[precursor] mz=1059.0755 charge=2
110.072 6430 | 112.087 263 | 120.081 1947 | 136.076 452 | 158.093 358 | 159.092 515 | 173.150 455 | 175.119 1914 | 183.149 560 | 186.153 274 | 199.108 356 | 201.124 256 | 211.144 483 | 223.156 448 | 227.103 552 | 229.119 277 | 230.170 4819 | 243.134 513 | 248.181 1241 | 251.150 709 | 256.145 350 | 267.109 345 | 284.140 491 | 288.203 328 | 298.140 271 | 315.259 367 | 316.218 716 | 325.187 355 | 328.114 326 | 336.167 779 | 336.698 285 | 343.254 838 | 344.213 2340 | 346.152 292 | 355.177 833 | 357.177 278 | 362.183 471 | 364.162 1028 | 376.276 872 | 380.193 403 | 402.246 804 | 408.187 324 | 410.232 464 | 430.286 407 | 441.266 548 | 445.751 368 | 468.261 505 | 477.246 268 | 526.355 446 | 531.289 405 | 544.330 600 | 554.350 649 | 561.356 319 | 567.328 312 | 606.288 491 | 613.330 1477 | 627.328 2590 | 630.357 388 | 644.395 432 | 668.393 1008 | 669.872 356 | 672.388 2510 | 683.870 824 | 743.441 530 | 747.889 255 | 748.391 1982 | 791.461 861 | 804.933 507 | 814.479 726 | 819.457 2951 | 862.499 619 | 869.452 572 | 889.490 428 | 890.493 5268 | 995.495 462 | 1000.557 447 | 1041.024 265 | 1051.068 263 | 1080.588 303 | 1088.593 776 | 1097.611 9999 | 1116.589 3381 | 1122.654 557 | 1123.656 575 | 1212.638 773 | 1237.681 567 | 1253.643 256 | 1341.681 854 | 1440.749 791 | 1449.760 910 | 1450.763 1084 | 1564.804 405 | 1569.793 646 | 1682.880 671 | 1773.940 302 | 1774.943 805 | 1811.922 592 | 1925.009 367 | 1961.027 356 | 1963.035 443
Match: (+229.16)-NPLNPDDIVSLTFSVTR
Assignment confidence: 90%
Other possibilities: nothing close
Mods: a TMT 6/10/11-plex tag on the N-terminus; Share of listed intensity explained: 21%; Protein match: chorismate mutase (Synpcc7942_1915, Q31LX4); Measured neutral mass: 2116.136 Da; Order taken from the database: P5-D6, I8-T16
Peak labels:
mz,ion
230.170,whole tag
344.213,b(1)+
120.081,immonium F
175.119,y(1)+
1450.763,y(13)+ isotope
668.393,b(4)+
1449.760,y(13)+
316.218,a(1)+
554.350,b(3)+
1123.656,y(10)+ isotope
1237.681,y(11)+
1122.654,y(10)+
441.266,b(2)+
995.495,b(7)+
526.355,a(3)+
1925.009,b(16)-H2O+
158.093,y(1)-NH3+
1773.940,y(16)+
112.087,immonium R-NH3
Probably mixed in: (+229.16)-LSNQFAPEHLELEVEDPWALVEQVR, 3+, precursor 1059.89. Ions: y(3)+ 402.246, b(2)+ 430.286, y(4)+ 531.289, b(3)+ 544.330, y(5)+ 630.357, b(4)+ 672.388, y(6)+ 743.441, y(7)+ 814.479, b(5)+ 819.457, b(6)+ 890.493, y(8)+ 1000.557, y(9)+ 1097.611, b(8)+ 1116.589, y(10)+ 1212.638, b(9)+ 1253.643, y(11)+ 1341.681, y(12)+ 1440.749, y(13)+ 1569.793, y(14)+ 1682.880, y(15)+ 1811.922

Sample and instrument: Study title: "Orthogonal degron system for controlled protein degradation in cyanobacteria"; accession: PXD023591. The sample is from Synechococcus elongatus PCC 7942 = FACHB-805. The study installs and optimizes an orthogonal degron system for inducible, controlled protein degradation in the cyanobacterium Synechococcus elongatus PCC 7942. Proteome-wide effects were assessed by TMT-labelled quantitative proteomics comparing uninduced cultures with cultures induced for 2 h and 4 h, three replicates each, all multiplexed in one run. Sample details: strain: PCC 7942; method: TMT labelling, nanoLC-MS/MS Q Exactive HF-X, HCD DDA; mixed conditions: uninduced, 2 h induced, 4 h induced degron system (3 replicates each). The digesting enzyme was trypsin.